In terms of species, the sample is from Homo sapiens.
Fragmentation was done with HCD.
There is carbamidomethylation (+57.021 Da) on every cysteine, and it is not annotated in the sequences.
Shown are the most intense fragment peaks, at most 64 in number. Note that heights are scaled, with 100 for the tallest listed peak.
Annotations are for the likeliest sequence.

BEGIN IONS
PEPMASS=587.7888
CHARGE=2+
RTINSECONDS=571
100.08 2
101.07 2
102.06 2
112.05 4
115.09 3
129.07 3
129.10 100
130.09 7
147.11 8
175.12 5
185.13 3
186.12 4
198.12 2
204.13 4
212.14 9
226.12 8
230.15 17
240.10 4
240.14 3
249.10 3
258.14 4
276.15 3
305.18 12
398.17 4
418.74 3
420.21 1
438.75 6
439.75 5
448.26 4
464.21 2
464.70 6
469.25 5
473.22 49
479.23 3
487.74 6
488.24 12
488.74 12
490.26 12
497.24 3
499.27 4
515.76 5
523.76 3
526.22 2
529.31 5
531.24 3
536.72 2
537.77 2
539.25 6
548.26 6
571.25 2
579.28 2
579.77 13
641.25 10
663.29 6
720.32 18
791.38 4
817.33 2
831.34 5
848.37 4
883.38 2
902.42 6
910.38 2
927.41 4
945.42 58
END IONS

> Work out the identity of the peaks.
[(101.07, "imm. Q"), (129.10, "y1-H2O"), (130.09, "y1-NH3"), (147.11, "y1"), (186.12, "y2-H2O"), (198.12, "internal PQ-CO"), (204.13, "y2"), (212.14, "b2-H2O"), (226.12, "internal PQ"), (230.15, "b2"), (305.18, "y3"), (398.17, "internal PQGD"), (464.21, "y9-H2O^2+"), (464.70, "y9-NH3^2+"), (473.22, "y9^2+"), (531.24, "y5-NH3"), (548.26, "y5"), (641.25, "internal PQGDQD"), (663.29, "y6"), (720.32, "y7"), (831.34, "y8-NH3"), (848.37, "y8"), (927.41, "y9-H2O"), (945.42, "y9")]

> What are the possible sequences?
TKPQGDQDTGK [firm, 99%]